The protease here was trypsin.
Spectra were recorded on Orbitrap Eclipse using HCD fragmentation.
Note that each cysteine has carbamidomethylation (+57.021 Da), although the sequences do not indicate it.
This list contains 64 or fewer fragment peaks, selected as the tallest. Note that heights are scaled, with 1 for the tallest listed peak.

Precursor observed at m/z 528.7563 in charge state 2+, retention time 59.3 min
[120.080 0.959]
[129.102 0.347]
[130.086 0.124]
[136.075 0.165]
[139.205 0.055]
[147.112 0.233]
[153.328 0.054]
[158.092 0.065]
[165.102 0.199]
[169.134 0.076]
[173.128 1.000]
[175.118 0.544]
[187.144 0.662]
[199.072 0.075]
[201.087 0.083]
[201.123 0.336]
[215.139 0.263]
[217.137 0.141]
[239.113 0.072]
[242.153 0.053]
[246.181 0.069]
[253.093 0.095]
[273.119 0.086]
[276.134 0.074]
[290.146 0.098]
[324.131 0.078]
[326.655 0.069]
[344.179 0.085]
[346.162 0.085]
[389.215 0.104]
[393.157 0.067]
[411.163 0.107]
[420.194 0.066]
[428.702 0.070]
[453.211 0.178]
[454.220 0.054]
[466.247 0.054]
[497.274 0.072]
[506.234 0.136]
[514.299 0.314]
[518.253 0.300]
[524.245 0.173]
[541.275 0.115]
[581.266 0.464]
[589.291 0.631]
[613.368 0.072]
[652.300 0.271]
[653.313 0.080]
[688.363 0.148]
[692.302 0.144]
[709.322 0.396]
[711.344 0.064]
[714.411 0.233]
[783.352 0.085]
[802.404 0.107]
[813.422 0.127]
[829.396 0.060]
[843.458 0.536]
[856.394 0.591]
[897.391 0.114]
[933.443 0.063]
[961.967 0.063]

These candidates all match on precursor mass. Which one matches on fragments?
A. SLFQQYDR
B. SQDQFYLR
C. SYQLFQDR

A
The b and y ions that match come to 8 for A, 1 for B and 2 for C.

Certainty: 0.99
Assigned peaks: {"a(2)": 173.128, "imm. F": 120.080, "y(6)": 856.394, "y(1)": 175.118, "y(4)": 581.266, "y(5)": 709.322, "b(2)": 201.123, "y(3)": 453.211, "imm. Y": 136.075, "y(5)-NH3": 692.302, "y(2)": 290.146, "y(2)-NH3": 273.119, "y(5)-H2O²⁺": 346.162, "int FQ": 276.134, "y(6)²⁺": 428.702, "y(1)-NH3": 158.092}
Likely co-fragmented peptide: DHASIQMNVAEVDR [z=3] - b(2) 253.093, b(3) 324.131, y(3) 389.215, b(4) 411.163, y(4) 518.253, b(5) 524.245, y(5) 589.291, b(6) 652.300, y(6) 688.363, y(7) 802.404, b(8) 897.391, y(8) 933.443